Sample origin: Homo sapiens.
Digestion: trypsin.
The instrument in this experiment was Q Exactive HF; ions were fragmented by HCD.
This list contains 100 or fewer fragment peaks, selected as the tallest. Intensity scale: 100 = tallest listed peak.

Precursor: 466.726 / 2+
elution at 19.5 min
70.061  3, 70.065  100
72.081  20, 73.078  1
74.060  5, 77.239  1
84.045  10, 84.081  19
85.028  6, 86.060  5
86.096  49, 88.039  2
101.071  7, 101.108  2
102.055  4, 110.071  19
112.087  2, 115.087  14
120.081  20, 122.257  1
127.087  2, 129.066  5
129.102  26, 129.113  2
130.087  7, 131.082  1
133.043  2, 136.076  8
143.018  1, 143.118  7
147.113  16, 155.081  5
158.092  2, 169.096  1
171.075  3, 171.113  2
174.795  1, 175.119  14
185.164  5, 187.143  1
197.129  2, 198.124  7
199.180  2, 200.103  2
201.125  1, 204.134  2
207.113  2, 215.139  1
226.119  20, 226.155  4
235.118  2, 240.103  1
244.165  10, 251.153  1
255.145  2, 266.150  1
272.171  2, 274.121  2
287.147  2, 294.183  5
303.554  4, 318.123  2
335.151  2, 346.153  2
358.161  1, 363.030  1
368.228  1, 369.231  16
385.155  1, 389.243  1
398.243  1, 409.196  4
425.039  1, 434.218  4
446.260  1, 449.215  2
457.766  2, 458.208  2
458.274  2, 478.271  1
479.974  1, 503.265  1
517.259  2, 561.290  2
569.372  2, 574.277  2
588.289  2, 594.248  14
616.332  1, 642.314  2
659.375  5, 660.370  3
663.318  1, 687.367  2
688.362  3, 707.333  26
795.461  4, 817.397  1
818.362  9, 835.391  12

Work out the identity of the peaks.
y1 at 175.119 | y2 at 335.151 | y3 at 434.218 | y4 at 594.248 | y5 at 707.333 | y6 at 835.391 | b2 at 226.119 | y1-NH3 at 158.092 | y2-NH3 at 318.123 | y6-NH3 at 818.362 | a2 at 198.124 | prec-NH3++ at 458.208 | LC(+57.02) internal at 274.121 | imm P at 70.065 | imm V at 72.081 | imm Q-NH3 at 84.045 | imm L/I at 86.096 | imm Q at 101.071 | imm R-NH3 at 112.087 | imm R at 129.113 | imm C(cam) at 133.043

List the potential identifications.
PQLC(+57.02)VC(+57.02)R
ID confidence: 0.99